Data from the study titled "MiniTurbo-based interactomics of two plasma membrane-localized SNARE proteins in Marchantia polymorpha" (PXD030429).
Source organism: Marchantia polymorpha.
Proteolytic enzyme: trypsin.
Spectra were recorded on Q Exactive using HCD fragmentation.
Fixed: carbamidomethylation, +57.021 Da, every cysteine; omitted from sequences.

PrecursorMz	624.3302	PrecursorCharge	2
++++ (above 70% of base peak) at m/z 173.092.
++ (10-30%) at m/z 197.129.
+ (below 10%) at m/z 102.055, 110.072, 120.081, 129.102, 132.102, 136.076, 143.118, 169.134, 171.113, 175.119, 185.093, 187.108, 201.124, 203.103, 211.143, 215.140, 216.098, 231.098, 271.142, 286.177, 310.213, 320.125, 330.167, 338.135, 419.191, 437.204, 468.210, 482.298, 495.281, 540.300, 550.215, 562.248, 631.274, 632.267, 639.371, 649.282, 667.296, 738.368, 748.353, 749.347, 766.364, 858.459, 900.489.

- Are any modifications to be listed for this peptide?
  No modifications to list.

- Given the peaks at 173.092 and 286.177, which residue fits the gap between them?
  Subtraction gives 113.085, which matches the residue mass of leucine or isoleucine (L/I) (113.084).

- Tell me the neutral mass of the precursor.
  Applying (m/z − 1.00728) × 2 yields 1246.646 Da.

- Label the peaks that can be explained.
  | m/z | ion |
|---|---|
| 173.092 | y2 +PG |
| 286.177 | y3 +L |
| 482.298 | y5 +PV |
| 231.098 | b2 +TE |
| 330.167 | b3 +V |
| 667.296 | b6 +SSY |
| 766.364 | b7 +V |
| 900.489 | y9-H2O |
| 649.282 | b6-H2O |
| 748.353 | b7-H2O |
| 203.103 | a2 |
| 738.368 | a7 |
| 169.134 | VP-CO internal |
| 187.108 | VS internal |
| 197.129 | VP internal |
| 211.143 | LP internal |
| 310.213 | PVL internal |
| 320.125 | SSY-H2O internal |
| 338.135 | SSY internal |
| 437.204 | VSSY internal |
| 102.055 | imm(E) |
| 136.076 | imm(Y) |

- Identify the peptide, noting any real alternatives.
  TEVSSYVPVLPG [99%]

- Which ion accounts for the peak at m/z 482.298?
  The ion y5 accounts for m/z 482.298: the last 5 residues (PVLPG), charge 1+.

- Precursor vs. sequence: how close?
  The expected m/z is 624.3295, making the error +1.1 ppm.

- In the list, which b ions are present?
  b2, b3, b6 and b7.